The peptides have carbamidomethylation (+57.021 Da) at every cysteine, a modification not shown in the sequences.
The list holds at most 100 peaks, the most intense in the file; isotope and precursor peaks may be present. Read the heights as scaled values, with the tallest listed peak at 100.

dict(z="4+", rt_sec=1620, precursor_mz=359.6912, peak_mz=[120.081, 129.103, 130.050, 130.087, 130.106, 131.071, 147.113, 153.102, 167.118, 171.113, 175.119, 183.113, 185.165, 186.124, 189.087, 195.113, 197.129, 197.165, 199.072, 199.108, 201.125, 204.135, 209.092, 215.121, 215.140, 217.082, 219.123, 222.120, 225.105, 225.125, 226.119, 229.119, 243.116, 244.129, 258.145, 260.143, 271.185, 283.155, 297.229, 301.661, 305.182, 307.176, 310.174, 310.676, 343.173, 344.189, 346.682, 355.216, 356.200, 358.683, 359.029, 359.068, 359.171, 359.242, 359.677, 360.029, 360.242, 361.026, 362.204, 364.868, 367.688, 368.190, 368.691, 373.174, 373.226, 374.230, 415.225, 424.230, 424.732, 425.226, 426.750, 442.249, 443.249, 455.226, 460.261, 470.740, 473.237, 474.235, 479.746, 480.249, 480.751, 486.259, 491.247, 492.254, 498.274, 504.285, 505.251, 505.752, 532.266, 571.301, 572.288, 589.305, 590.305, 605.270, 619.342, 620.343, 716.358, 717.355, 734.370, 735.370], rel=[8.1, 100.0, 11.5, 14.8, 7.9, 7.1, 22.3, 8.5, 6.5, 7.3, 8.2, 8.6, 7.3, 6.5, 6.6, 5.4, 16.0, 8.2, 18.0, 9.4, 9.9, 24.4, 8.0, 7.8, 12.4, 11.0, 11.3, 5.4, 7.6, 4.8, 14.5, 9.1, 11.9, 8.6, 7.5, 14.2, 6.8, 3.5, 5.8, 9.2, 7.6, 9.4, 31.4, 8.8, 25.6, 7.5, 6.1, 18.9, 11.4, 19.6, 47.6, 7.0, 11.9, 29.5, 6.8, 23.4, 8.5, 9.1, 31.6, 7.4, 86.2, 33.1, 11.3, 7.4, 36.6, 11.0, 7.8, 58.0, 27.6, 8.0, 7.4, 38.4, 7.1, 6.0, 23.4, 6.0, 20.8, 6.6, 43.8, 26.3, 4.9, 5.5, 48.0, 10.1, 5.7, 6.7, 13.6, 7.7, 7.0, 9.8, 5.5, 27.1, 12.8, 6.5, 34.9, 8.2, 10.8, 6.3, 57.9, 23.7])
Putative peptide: KMISEIDKEGTGK, 99%
PTMs: none; Chemical formula: C60H106N16O22S; Theoretical neutral mass: 1434.7388 Da; Precursor mass error: -2.2 ppm; Matched intensity: 69%; Bonds covered: 11 of 12; Protein: Centrin-2 (CETN2, P41208); Protein positions: 71-83; Organism: Homo sapiens; Order not fixed by the main ion series: K1-M2
What each peak is: 129.10 y1-H2O, 130.09 y1-NH3, 130.11 y1-H2O+i, 147.11 y1, 183.11 int. IS-H2O, 186.12 y2-H2O, 189.09 int. SE-CO, 199.07 int. SE-H2O, 201.13 int. IS, 204.14 y2, 217.08 int. SE, 222.12 b4-NH3²⁺, 229.12 int. ID, 243.12 b2-NH3, 244.13 int. DK, 258.15 int. KE, 260.14 b2, 283.16 y8³⁺, 301.66 y6-NH3²⁺, 305.18 y3, 310.17 y6²⁺, 310.68 y6²⁺+i, 355.22 b3-H2O, 356.20 b3-NH3, 362.20 y4, 367.69 y7²⁺, 368.19 y7²⁺+i, 368.69 y7²⁺+2i, 373.17 int. DKE, 373.23 b3, 374.23 b3+i, 415.23 y8-H2O²⁺, 424.23 y8²⁺, 424.73 y8²⁺+i, 442.25 b4-H2O, 443.25 int. ISEI, 460.26 b4, 473.24 y5-H2O, 479.75 y9-H2O²⁺, 480.25 y9-H2O²⁺+i, 480.75 y9-H2O²⁺+2i, 486.26 int. EIDK, 491.25 y5, 492.25 y5+i, 532.27 y10²⁺, 589.31 b5, 590.31 b5+i, 619.34 y6, 620.34 y6+i, 716.36 y7-H2O, 717.36 y7-H2O+i, 734.37 y7, 735.37 y7+i

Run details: The sample material stems from Homo sapiens. The digestion used trypsin. How were the ions fragmented? By HCD.